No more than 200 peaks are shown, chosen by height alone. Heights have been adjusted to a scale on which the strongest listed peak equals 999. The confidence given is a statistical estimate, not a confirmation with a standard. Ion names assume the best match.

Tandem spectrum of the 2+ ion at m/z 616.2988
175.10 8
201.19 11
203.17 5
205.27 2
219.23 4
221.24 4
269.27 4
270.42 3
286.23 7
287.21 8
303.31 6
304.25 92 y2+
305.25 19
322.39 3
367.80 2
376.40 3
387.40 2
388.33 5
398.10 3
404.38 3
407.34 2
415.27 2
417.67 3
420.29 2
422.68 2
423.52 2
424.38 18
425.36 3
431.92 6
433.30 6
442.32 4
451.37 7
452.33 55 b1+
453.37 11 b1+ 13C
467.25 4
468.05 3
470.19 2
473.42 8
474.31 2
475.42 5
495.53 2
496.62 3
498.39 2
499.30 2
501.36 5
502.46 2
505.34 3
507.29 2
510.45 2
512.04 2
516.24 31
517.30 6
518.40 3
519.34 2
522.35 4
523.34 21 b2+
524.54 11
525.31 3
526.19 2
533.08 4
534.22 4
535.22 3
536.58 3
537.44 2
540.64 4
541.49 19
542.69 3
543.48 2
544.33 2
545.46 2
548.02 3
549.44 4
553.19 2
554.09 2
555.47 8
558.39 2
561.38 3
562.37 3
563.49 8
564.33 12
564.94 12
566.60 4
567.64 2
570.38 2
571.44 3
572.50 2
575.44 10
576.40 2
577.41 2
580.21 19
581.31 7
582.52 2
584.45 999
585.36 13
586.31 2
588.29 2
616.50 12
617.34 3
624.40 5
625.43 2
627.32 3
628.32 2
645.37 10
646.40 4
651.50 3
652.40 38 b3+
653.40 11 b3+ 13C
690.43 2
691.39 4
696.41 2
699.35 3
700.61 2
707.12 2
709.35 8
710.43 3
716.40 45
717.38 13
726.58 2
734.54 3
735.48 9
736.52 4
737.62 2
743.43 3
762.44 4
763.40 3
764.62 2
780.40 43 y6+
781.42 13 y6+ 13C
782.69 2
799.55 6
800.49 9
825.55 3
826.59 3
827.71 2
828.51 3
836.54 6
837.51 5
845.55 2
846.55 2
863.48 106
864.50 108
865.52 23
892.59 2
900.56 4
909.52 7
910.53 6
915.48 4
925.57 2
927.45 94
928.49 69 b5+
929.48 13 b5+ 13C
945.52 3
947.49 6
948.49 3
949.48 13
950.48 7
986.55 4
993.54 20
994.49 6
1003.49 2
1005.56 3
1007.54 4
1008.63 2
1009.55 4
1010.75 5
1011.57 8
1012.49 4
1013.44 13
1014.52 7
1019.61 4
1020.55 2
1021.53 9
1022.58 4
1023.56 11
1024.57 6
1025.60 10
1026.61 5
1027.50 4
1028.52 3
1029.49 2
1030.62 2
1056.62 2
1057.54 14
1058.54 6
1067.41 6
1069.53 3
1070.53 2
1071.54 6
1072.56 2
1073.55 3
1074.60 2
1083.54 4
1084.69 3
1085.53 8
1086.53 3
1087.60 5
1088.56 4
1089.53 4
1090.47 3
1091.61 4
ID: (itraq8)-FAEM(ox)EER
ID confidence: good, 90%
Molecular formula: C45[13C]7H82N13[15N]O18S
Precursor mass error: -2.2 ppm
Intensity explained: 14%
Measured neutral mass: 1230.583 Da

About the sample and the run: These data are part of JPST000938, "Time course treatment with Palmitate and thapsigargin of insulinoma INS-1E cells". Derived from Rattus rattus. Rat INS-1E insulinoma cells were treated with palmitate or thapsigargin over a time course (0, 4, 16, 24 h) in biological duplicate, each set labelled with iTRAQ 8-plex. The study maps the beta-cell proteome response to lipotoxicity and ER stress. Conditions of this sample: material: INS-1E insulinoma cells; strain: INS-1E. Digestion: trypsin. Instrument: LTQ Orbitrap Velos (fragmentation by CID). Fragment m/z values are accurate only to about 0.5.